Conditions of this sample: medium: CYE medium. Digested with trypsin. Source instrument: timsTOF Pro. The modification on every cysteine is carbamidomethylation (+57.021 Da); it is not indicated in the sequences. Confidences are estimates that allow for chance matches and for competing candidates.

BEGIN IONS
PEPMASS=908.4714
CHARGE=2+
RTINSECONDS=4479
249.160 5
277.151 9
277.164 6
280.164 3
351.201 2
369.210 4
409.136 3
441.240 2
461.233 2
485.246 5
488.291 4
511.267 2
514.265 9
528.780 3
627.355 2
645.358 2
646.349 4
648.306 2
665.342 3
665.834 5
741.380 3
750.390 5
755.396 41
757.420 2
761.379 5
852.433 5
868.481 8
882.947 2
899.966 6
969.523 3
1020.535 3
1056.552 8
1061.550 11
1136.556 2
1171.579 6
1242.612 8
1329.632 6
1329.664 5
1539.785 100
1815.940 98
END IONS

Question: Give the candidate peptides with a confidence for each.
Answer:
1. IYPISADSTLPFAQHR | 99%

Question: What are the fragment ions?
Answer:
a2	249.160
b2	277.151
int(PISA)	369.210
y4	511.267
y9^2	528.780
b6-H2O	627.355
b6	645.358
y12^2	665.342
y6	755.396
y14-H2O^2	761.379
y7	868.481
prec-NH3^2	899.966
y8	969.523
y9	1056.552
b10	1061.550
y10	1171.579
y11	1242.612
y12	1329.664
y14	1539.785
prec	1815.940

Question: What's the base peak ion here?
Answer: The ion y14 accounts for m/z 1539.785: the last 14 residues (PISADSTLPFAQHR), charge 1+.

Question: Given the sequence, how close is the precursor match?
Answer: Error -1.8 ppm vs. calculated m/z 908.4730.